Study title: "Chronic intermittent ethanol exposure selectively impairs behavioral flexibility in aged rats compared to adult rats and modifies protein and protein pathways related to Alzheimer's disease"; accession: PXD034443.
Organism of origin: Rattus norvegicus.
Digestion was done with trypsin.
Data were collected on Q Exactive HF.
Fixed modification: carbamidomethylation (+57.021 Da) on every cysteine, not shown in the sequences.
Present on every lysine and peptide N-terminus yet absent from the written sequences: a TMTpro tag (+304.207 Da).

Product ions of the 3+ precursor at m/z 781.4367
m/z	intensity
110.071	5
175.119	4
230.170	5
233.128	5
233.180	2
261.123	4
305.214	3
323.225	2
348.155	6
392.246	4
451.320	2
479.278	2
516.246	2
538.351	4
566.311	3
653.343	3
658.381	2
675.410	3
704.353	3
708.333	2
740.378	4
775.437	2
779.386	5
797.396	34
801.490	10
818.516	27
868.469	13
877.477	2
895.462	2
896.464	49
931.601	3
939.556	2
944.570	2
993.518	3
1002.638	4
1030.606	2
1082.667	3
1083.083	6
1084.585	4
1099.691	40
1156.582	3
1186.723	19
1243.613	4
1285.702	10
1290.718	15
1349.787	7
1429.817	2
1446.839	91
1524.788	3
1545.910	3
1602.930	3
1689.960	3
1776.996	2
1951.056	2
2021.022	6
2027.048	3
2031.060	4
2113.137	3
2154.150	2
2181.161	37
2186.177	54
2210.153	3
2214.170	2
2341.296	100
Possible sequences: {"SSSSSGVPYSPAIPNKR": "almost certain"}
Modified residues: only the fixed ones
Theoretical neutral mass: 2341.2887 Da
Bond coverage: 14 of 16
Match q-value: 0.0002
Protein: Exocyst complex component 7 (Exoc7, O54922)
Organism: Rattus norvegicus
Measured neutral mass: 2341.288 Da
Annotated peaks:
y1	175.119
int(PY-CO)	233.128
int(PY)	261.123
whole tag	305.214
int(PYS)	348.155
b1	392.246
b2	479.278
int(PYSPA)	516.246
b3	566.311
b4	653.343
b5	740.378
prec-H2O+++	775.437
b6-H2O	779.386
b6	797.396
y4-NH3	801.490
y4	818.516
a7	868.469
b7	896.464
y5	931.601
b8	993.518
y6	1002.638
y7-NH3	1082.667
y7	1099.691
b9	1156.582
y8	1186.723
b10	1243.613
y9	1349.787
y10-NH3	1429.817
y10	1446.839
b13	1524.788
y11	1545.910
y12	1602.930
y13	1689.960
y14	1776.996
y16	1951.056